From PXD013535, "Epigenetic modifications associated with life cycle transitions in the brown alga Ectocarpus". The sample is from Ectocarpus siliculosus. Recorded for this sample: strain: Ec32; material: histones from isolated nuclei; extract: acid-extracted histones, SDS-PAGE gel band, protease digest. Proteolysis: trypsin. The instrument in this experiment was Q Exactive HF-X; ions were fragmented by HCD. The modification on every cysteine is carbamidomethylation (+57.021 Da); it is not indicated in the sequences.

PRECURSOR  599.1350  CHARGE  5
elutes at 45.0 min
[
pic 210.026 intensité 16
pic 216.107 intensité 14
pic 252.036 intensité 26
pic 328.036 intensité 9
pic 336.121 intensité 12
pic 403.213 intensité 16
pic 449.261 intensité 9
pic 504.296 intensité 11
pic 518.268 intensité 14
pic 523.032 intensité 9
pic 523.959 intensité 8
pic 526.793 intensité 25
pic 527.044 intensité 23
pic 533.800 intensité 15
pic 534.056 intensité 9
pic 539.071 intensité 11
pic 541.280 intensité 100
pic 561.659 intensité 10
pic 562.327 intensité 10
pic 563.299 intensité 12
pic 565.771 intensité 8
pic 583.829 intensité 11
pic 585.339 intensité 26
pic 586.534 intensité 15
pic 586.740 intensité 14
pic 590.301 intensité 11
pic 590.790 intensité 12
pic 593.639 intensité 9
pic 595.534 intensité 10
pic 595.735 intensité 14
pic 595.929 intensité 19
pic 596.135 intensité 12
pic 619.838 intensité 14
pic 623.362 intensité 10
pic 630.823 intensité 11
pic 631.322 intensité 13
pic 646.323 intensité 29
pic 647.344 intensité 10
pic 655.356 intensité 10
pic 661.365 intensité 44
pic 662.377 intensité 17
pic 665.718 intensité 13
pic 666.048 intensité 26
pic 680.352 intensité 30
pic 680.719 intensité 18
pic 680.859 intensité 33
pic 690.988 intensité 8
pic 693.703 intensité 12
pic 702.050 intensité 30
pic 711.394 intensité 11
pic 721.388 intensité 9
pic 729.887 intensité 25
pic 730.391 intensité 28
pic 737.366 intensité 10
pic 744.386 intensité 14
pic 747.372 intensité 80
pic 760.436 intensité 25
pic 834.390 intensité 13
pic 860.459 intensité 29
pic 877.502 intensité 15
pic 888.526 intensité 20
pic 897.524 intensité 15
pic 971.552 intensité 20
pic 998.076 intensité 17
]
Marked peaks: y4 at 518.268, y5 at 646.323, y6 at 747.372, y7 at 860.459, y10++ at 563.299, y11++ at 619.838, y12++ at 655.356, y19+++ at 702.050, b5 at 661.365, b6 at 760.436, b7 at 888.526, b13+++ at 523.959, b14+++ at 561.659, b15++ at 877.502, b15+++ at 585.339, b18++ at 998.076, b18+++ at 665.718, b19+++ at 711.394, b8-H2O++ at 504.296, precursor-H2O^5 at 595.534, precursor-NH3^5 at 595.735, b18+++ isotope at 666.048
Suggested sequence: LRYVEVKHGRIAM[+15.9949]LAIAGHLTQQNTR
Confidence: very likely
Not ruled out: none
Modifications: oxidation on M13; Formula: C130H219N43O36S; Bond coverage: 12 of 25; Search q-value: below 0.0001; Neutral mass: 2990.639 Da